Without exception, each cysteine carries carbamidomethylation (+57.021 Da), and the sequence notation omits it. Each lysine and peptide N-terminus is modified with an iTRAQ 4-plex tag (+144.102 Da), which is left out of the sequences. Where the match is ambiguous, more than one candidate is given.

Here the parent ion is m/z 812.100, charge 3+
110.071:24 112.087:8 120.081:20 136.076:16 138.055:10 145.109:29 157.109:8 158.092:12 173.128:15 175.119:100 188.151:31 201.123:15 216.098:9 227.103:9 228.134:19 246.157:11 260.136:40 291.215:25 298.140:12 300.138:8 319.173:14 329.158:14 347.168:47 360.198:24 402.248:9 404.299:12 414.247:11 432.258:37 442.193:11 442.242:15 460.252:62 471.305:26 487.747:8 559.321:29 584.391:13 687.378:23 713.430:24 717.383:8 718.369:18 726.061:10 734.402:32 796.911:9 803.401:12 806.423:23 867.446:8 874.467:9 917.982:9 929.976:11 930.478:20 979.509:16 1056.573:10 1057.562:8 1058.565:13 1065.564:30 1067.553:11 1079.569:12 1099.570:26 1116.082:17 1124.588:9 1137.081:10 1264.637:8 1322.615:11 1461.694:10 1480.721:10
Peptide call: DSIVQLCTTRPERPMAFLR
Conf.: 90%
Elemental formula: C102[13C]3H176N31[15N]O30S2; Calculated monoisotopic mass: 2433.2743 Da; Share of listed intensity explained: 56%; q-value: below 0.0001; Source protein: cAMP-dependent protein kinase type I-alpha regulatory subunit (Prkar1a, Q9DBC7); Residues: 33-51; Protein's organism: Mus musculus; Order not shown by the fragments: L6-R13, P14-L18
Annotated peaks:
- y1, 175.12
- b3, 460.25
- b2, 347.17
- b1, 260.14
- a3, 432.26
- y6, 734.40
- intact tag, 145.11
- b4, 559.32
- y9-NH3, 1099.57
- b5, 687.38
- p-NH3³⁺, 806.42
- y15-NH3²⁺ M+1, 930.48
- imm. F, 120.08
- int. VQ, 228.13
- y16-NH3²⁺, 979.51
- b3-H2O, 442.24
- int. SI, 201.12
- int. SI-CO, 173.13
- b2-H2O, 329.16
- y1-NH3, 158.09
- y18-NH3²⁺, 1079.57
- y15-NH3²⁺, 929.98
- int. PE, 227.10
- y1-H2O, 157.11
- int. PMA, 300.14
- imm. R-NH3, 112.09

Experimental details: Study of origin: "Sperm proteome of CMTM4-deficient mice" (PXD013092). Taxon: Mus musculus. Sample conditions: material: sperm; itraq mix: Cmtm4 knockout and wild type. Digestion enzyme: trypsin. The measurements were made on Q Exactive.